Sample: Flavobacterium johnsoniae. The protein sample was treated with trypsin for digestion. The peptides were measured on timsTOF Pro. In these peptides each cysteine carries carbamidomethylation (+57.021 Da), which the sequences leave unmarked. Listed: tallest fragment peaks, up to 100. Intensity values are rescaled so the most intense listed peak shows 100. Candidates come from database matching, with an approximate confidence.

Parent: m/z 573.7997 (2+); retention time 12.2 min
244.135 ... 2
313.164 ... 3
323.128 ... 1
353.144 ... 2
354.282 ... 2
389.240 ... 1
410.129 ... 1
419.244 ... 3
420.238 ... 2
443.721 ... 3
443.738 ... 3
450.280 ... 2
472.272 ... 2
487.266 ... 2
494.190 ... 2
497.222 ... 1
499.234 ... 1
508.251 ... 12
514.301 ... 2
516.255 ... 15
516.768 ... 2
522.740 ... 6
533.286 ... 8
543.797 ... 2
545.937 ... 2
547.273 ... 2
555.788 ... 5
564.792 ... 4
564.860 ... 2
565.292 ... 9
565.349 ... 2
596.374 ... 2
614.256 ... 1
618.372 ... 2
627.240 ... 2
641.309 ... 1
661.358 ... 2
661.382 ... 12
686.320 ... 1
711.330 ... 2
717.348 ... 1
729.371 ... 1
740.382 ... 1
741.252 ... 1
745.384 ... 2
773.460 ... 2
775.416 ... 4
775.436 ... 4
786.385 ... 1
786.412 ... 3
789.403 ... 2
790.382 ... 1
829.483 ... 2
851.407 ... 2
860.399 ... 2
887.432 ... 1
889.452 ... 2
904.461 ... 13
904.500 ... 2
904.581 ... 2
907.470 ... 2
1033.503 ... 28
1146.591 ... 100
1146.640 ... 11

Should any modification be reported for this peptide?
No reportable modification.

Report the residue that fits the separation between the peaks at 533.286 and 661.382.
The distance between the peaks is 128.096, which fits the residue mass of lysine (K), 128.095.

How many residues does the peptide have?
Residues: 9.

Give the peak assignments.
* 419.244 = y3
* 443.738 = y7-H2O^2
* 487.266 = KNMI internal
* 508.251 = y8-H2O^2
* 516.255 = y4-NH3
* 533.286 = y4
* 564.792 = prec-H2O^2
* 565.292 = prec-NH3^2
* 661.382 = y5
* 711.330 = b6-NH3
* 775.416 = y6
* 887.432 = y7-NH3
* 904.461 = y7
* 1033.503 = y8
* 1146.591 = prec

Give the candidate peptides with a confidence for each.
IEENKNMIR
Confidence: 99%